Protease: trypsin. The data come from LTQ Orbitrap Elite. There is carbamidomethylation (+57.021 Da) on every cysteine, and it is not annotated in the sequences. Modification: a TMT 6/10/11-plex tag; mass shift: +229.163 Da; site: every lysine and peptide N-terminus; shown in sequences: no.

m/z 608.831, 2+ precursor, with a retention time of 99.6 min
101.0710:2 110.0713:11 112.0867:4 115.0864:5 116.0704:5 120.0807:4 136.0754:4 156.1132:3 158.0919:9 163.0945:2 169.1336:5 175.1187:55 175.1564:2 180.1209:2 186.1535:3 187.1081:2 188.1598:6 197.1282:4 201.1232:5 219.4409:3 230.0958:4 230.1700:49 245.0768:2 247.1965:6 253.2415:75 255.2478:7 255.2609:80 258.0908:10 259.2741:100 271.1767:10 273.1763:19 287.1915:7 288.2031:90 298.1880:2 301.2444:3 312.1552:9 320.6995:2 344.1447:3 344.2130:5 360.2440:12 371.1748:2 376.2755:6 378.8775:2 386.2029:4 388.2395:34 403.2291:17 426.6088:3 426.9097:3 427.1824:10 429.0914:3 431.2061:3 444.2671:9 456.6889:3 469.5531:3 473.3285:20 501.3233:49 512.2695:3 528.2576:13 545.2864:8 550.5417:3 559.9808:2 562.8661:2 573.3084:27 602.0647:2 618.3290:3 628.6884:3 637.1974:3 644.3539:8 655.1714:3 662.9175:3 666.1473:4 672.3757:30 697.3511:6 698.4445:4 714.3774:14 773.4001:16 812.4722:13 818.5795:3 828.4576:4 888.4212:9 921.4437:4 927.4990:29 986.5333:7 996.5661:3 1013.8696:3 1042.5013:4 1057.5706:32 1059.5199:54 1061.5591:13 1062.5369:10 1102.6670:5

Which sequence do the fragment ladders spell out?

The uncharged mass of the precursor at m/z 608.831 (2+) is 1215.647 Da.

The y ions, taken from the C-terminus, build up from water plus a proton (19.018):
y1 175.1187: +156.1009 = R
y2 288.2031: +113.0844 = L/I
y4 545.2864: +257.0833 = a gap that may be C(+57.02) + P, or E + Q (this step gives no order)
y5 644.3539: +99.0675 = V
y6 773.4001: +129.0462 = E
y7 888.4212: +115.0211 = D
Mass difference, last y ion to MH+: 328.23 = V with the terminal +229.16

b fragments, read from the N-terminus, starting with one proton (1.007):
b2 444.2671: +443.2598 = a gap that may be D + V, after taking off the terminal +229.16 (this step gives no order)
b3 573.3084: +129.0413 = E
b4 672.3757: +99.0673 = V

That gives VDEV<257.0833>LR; these steps do not settle the rest. L is written for L/I.

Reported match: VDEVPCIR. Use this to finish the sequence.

- PC(+57.02): calculated 257.083, observed 257.0833
The peptide's calculated mass is 1215.648 Da.

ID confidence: 99%
What each peak is:
112.0867: imm. R-NH3
158.0919: y1-NH3
175.1187: y1
230.1700: intact tag
271.1767: y2-NH3
288.2031: y2
301.2444: a1
344.1447: internal DEV
371.1748: internal PCI
431.2061: y3-NH3
444.2671: b2
528.2576: y4-NH3
545.2864: y4
573.3084: b3
644.3539: y5
672.3757: b4
773.4001: y6
888.4212: y7
Probably co-isolated: GTIPVDDLR [z=2] - b2 388.2395, y3 403.2291, b3 501.3233, y6 714.3774, b6 812.4722, b7 927.4990